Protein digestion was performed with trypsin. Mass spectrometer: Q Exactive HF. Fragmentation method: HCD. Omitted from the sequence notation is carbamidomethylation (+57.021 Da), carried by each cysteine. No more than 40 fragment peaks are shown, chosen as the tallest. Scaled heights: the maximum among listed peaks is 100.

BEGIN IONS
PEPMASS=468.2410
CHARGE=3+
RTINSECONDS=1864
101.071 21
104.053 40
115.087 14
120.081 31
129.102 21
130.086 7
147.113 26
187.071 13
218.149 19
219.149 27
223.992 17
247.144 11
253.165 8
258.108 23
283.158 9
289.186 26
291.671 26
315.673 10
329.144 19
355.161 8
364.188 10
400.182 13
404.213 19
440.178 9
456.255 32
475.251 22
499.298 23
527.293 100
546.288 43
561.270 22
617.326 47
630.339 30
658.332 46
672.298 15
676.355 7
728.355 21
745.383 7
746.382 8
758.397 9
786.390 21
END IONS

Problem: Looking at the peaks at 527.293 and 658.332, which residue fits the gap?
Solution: The spacing of 131.039 matches methionine (M), whose residue mass is 131.040.

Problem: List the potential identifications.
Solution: LRGEAMQAAADAAK, 99%

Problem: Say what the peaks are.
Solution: 527.293 -> b5, 617.326 -> y7, 658.332 -> b6, 546.288 -> y6, 104.053 -> immonium M, 456.255 -> b4, 630.339 -> a6, 289.186 -> y3, 147.113 -> y1, 258.108 -> internal GEA, 499.298 -> a5, 475.251 -> y5, 101.071 -> immonium Q, 786.390 -> b7, 129.102 -> y1-H2O, 728.355 -> y8-NH3, 404.213 -> y4, 329.144 -> internal AAAD, 218.149 -> y2, 187.071 -> internal GE, 364.188 -> y8-H2O^2+, 758.397 -> a7, 253.165 -> b2-NH3, 130.086 -> y1-NH3, 745.383 -> y8

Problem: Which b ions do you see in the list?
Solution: b4, b5, b6 and b7.